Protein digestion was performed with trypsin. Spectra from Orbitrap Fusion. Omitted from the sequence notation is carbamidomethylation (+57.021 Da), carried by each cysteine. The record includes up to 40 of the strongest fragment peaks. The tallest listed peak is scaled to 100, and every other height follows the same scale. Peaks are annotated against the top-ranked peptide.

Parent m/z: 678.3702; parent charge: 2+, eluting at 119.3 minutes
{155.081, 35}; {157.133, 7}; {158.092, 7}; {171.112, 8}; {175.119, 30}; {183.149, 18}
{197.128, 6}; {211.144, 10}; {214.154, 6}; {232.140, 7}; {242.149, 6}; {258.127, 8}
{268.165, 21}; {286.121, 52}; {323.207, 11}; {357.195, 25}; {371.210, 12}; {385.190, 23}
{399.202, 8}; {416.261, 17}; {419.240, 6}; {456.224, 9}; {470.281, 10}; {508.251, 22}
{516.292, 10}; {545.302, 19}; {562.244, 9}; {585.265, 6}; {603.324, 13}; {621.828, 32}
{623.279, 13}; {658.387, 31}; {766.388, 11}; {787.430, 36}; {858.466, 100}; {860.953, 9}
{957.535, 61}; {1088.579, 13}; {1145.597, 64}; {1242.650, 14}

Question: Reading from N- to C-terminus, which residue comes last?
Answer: Arginine, written R.

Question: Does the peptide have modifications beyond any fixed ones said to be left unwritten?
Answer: Negative.

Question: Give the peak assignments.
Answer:
ion	m/z
y1	175.119
y2	232.140
y4	416.261
y5	545.302
y6	658.387
y7	787.430
y8	858.466
y9	957.535
y10	1088.579
y11	1145.597
y12	1242.650
y12++	621.828
b2	211.144
b3	268.165
b4	399.202
y1-NH3	158.092
a2	183.149
a4	371.210
int. PG	155.081
int. VA	171.112
int. ALG	242.149
int. PGM	286.121
int. PGMV	385.190
int. PGMVA	456.224
int. PGMVAE	585.265

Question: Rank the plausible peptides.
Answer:
#1 LPGMVAEIEALGR	99%

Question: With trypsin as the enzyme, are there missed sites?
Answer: None.

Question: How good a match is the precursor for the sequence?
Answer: Using the theoretical m/z of 678.3712, one obtains an error of -1.5 ppm.

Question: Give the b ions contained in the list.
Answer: b2, b3 and b4.

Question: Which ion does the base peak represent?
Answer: m/z 858.466: y8, the last 8 residues (AEIEALGR), charge 1+.